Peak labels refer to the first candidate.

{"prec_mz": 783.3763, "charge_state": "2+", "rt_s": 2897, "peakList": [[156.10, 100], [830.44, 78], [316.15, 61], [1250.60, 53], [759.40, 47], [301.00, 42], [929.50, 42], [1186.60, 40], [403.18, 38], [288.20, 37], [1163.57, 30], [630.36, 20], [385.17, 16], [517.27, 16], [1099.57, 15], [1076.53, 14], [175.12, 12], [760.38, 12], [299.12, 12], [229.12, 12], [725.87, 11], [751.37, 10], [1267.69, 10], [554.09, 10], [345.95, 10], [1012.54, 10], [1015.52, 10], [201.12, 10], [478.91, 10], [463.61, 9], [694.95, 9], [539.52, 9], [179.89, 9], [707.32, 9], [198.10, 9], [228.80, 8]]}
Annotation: 175.12 (y1); 201.12 (internal-DL-CO); 229.12 (internal-DL); 288.20 (y2); 299.12 (b2-NH3); 316.15 (b2); 385.17 (b3-H2O); 403.18 (b3); 517.27 (y4); 630.36 (y5); 725.87 (y12^2); 759.40 (y6); 830.44 (y7); 929.50 (y8); 1012.54 (y9-CH4SO); 1076.53 (y9); 1099.57 (y10-CH4SO); 1163.57 (y10); 1186.60 (y11-CH4SO); 1250.60 (y11)
Leading candidate: DK[+72.0211]SSM[+15.9949]VAELNDLR
Posterior probability: 90%
Other contenders: none in contention
Modifications: lactylation on K2 and oxidation on M5 | Chemical formula: C63H108N18O26S | Theoretical neutral mass: 1564.7403 Da | Precursor mass error: -1.4 ppm | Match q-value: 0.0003 | Order not shown by the fragments: N10-D11

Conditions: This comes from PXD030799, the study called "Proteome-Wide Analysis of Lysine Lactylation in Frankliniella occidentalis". organism=Frankliniella sp. BIOUG14947-G11. Whole thrips ground in liquid nitrogen, urea lysis, TCA precipitation, trypsin digestion, anti-L-lactyllysine antibody immunoaffinity enrichment; nanoLC reversed-phase C18, 60 min gradient, Orbitrap data-dependent MS/MS (HCD). Experimental condition: material: whole insect; extract: anti-lactyllysine immunoaffinity enrichment. Enzymatic digestion was performed using trypsin. Which instrument and fragmentation? Q Exactive HF and HCD.